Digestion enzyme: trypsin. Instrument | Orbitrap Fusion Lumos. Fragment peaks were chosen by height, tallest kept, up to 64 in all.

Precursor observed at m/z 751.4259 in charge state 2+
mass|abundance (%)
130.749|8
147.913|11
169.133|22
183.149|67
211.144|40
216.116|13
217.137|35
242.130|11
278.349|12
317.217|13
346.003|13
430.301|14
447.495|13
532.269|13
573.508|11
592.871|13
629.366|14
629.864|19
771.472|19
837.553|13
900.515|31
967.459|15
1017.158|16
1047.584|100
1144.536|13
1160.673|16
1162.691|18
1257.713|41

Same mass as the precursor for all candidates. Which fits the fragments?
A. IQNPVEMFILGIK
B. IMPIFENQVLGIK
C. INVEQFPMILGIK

B.

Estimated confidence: 99%
Peak annotations: 183.149 [int PI-CO]; 211.144 [int PI]; 217.137 [a2]; 317.217 [y3]; 430.301 [y4]; 629.366 [y11++]; 629.864 [y11++ M+1]; 771.472 [y7]; 900.515 [y8]; 1047.584 [y9]; 1160.673 [y10]; 1257.713 [y11]